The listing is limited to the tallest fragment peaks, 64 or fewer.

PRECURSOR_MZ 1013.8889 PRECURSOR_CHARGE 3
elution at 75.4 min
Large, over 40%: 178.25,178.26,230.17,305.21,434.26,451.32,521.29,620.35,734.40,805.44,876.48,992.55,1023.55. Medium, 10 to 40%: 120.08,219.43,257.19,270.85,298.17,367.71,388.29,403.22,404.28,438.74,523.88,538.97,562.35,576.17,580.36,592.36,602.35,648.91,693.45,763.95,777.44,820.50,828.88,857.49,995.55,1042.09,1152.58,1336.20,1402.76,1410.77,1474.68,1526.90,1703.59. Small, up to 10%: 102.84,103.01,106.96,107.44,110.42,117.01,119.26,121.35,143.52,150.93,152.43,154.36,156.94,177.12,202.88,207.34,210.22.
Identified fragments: 451.32 [y1] | 580.36 [y2] | 693.45 [y3] | 648.91 [y6 2+] | 1526.90 [y8] | 763.95 [y8 2+] | 820.50 [y9 2+] | 434.26 [b1] | 521.29 [b2] | 620.35 [b3] | 734.40 [b4] | 805.44 [b5] | 876.48 [b6] | 1023.55 [b7] | 1152.58 [b8] | 562.35 [y2-H2O] | 602.35 [b3-H2O] | 592.36 [a3] | 995.55 [a7] | 992.55 [parent-CH4SO 3+] | 120.08 [imm(F)] | 305.21 [whole tag]
Match: (+304.21)-ESVNAAFEM(+15.99)TLTEGNK(+304.21)LEK(+304.21)
Confidence in the match: 0.99
Close rivals: none close
Chemical formula: C114[13C]21H222N26[15N]6O43S
Theoretical neutral mass: 3038.6416 Da
Error: +1.1 ppm
Protein: Enoyl-CoA hydratase, mitochondrial (Echs1, Q8BH95)
Residues: 242-260
Species: Mus musculus
Measured neutral mass: 3038.645 Da

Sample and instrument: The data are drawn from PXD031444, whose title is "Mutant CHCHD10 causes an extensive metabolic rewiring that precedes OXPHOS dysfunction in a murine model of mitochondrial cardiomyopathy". Species of origin: Mus musculus. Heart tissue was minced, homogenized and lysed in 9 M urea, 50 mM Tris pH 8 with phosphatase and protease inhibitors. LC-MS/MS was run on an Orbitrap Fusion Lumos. Conditions of this sample: material: heart. Digested with trypsin. Instrument = Orbitrap Fusion Lumos; fragmentation = HCD.